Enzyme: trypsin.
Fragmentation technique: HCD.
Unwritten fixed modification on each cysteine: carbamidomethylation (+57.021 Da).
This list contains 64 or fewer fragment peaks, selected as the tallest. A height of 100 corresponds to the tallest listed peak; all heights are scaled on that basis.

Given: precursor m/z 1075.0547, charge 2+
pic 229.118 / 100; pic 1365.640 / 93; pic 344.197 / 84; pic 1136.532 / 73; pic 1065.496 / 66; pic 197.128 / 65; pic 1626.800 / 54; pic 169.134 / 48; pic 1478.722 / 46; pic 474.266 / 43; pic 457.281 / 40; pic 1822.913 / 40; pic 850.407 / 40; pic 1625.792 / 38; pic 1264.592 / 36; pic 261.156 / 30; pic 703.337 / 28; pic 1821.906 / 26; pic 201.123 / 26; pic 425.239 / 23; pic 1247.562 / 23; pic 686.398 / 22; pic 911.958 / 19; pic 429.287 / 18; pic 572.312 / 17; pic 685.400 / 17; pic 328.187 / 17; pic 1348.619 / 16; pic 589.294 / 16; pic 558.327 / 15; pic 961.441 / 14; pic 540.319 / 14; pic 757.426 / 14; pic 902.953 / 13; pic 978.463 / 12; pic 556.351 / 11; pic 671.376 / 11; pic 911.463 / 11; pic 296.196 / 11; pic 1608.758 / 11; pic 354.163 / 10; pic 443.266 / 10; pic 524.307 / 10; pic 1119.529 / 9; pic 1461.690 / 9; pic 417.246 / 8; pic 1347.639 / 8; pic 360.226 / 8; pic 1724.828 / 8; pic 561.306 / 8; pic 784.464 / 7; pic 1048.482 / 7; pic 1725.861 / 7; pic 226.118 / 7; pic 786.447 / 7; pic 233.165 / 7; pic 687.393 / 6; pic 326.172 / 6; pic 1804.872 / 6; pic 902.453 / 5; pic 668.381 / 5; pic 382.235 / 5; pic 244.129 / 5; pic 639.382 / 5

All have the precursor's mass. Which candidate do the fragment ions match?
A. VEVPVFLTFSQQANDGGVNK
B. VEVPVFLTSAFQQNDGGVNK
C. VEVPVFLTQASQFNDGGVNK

Pick C, VEVPVFLTQASQFNDGGVNK. Matched b and y ions: 19 for A, 19 for B and 22 for C.

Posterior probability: 99%
Interpreted peaks: 169.13 [internal-VP-CO]; 197.13 [internal-VP]; 201.12 [a(2)]; 229.12 [b(2)]; 244.13 [y(2)-NH3]; 261.16 [y(2)]; 296.20 [internal-VPV]; 326.17 [internal-EVP]; 328.19 [b(3)]; 344.20 [internal-PVF]; 360.23 [y(3)]; 417.25 [y(4)]; 425.24 [b(4)]; 443.27 [internal-VPVF]; 457.28 [internal-PVFL]; 474.27 [y(5)]; 524.31 [b(5)]; 558.33 [internal-PVFLT]; 589.29 [y(6)]; 671.38 [b(6)]; 703.34 [y(7)]; 784.46 [b(7)]; 850.41 [y(8)]; 902.45 [y(17)-H2O++]; 902.95 [y(17)-NH3++]; 911.46 [y(17)++]; 911.96 [y(17)++ iso1]; 961.44 [y(9)-NH3]; 978.46 [y(9)]; 1065.50 [y(10)]; 1136.53 [y(11)]; 1247.56 [y(12)-NH3]; 1264.59 [y(12)]; 1347.64 [y(13)-H2O]; 1348.62 [y(13)-NH3]; 1365.64 [y(13)]; 1461.69 [y(14)-NH3]; 1478.72 [y(14)]; 1608.76 [y(15)-NH3]; 1625.79 [y(15)]; 1626.80 [y(15) iso1]; 1804.87 [y(17)-NH3]; 1821.91 [y(17)]; 1822.91 [y(17) iso1]